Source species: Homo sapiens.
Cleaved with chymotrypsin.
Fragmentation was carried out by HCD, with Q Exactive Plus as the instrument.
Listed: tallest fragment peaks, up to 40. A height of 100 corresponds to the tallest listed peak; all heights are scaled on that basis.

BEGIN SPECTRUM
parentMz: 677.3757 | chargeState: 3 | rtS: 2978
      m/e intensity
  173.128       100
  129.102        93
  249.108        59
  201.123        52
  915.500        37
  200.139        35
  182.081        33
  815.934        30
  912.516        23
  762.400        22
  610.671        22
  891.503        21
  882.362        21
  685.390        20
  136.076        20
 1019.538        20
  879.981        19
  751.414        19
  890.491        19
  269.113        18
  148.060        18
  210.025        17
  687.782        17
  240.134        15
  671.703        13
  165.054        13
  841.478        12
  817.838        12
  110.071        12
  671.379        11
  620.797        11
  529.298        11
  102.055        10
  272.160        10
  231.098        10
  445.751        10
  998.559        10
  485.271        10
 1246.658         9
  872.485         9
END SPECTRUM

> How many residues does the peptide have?
A total of 20 residues.

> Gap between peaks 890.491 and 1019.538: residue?
For a gap of 129.047, the match is glutamate (E), with residue mass 129.043.

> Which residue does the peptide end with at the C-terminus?
E = glutamate.

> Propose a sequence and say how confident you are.
SIAKEGVVGAVEKTKQGVTE [99%]

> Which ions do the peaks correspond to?
173.128 a2, 249.108 y2, 201.123 b2, 915.500 y18++, 200.139 int AK, 815.934 y16++, 912.516 b10, 762.400 y7, 610.671 y18+++, 891.503 b18++, 685.390 b7, 1019.538 y9, 879.981 y17++, 751.414 y15++, 890.491 y8, 148.060 y1, 671.703 prec-NH3+++, 841.478 b9, 671.379 prec-H2O+++, 529.298 b5, 102.055 imm(E), 272.160 b3, 231.098 y2-H2O, 445.751 y8++, 1246.658 y12, 872.485 y8-H2O